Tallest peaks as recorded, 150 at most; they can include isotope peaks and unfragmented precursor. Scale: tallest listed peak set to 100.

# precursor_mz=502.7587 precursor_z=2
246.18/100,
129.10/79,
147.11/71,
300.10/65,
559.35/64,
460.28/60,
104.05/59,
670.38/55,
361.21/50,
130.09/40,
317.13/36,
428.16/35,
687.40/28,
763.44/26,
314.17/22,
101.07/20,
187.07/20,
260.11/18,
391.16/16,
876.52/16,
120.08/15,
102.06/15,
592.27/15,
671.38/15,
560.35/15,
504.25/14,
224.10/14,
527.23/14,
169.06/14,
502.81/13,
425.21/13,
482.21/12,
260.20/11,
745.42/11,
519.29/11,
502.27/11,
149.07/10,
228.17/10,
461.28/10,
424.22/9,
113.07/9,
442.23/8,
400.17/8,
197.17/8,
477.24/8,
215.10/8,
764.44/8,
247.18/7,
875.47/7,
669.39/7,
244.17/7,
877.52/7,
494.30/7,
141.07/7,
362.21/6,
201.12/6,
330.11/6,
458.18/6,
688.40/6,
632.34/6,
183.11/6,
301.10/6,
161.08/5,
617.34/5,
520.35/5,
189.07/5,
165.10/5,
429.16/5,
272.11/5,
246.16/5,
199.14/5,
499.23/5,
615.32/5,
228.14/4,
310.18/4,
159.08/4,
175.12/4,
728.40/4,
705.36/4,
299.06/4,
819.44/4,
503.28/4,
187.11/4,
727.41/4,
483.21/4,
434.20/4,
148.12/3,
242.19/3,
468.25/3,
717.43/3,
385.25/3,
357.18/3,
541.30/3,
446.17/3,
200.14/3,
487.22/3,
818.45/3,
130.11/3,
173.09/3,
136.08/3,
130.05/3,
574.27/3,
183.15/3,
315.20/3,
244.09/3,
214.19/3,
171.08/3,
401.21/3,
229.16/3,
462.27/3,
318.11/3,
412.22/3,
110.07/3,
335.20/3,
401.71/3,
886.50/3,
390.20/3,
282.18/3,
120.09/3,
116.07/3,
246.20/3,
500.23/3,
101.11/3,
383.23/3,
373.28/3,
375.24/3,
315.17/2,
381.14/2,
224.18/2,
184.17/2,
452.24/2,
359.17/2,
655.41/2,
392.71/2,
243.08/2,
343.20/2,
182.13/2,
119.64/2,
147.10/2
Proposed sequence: EGMQVVDVK [0.99]
Modifications: none
Formula: C42H73N11O15S
Error: +2.0 ppm
Protein: LPXTG cell wall anchor domain-containing protein (GXM18_00980, A0ABX6JG19)
Protein's organism: Blautia producta
Measured neutral mass: 1003.503 Da
Fragment ions:
immonium Q 101.07
immonium K 101.11
a1+ 102.06
immonium M 104.05
y1-H2O+ 129.10
y1-NH3+ 130.09
y1-H2O+ iso1 130.11
y1+ 147.11
y1+ iso1 148.12
a2+ 159.08
internal GM-CO 161.08
b2-H2O+ 169.06
b2+ 187.07
internal VD-CO 187.11
internal GM 189.07
internal VV 199.14
internal QV-CO 200.14
internal VD 215.10
internal QV 228.14
y2-H2O+ 228.17
y2-NH3+ 229.16
y2+ 246.18
y2+ iso1 247.18
internal MQ 260.11
b3-H2O+ 300.10
b3-H2O+ iso1 301.10
internal VVD 314.17
internal GMQ 317.13
b3+ 318.11
y6-H2O++ 335.20
y3-H2O+ 343.20
internal MQV 359.17
y3+ 361.21
y3+ iso1 362.21
y7-NH3++ 401.21
y7-NH3++ iso1 401.71
b4-H2O+ 428.16
b4-H2O+ iso1 429.16
internal QVVD 442.23
b4+ 446.17
y4+ 460.28
y4+ iso1 461.28
b5-H2O+ 527.23
y5+ 559.35
y5+ iso1 560.35
y6-H2O+ 669.39
y6-NH3+ 670.38
y6-NH3+ iso1 671.38
y6+ 687.40
y7+ 818.45
y8+ 875.47
Probably co-isolated: KINEFLIK/2 at m/z 502.81, with b2+ 242.19, y2+ 260.20, y3+ 373.28, y4+ 520.35, b5+ 632.34, b6+ 745.42, y6+ 763.44, y7+ 876.52

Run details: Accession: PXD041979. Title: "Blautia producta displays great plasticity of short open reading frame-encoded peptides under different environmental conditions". The origin of the sample is Blautia producta ATCC 27340 = DSM 2950. Experimental condition: strain: DSM 2950; genome: CP039126; material: cells; time: exponential phase; medium: YCFA; extract: low-molecular-weight fraction, basic depletion (ACN/TEAB). Protein digestion was performed with trypsin. Fragmentation = HCD.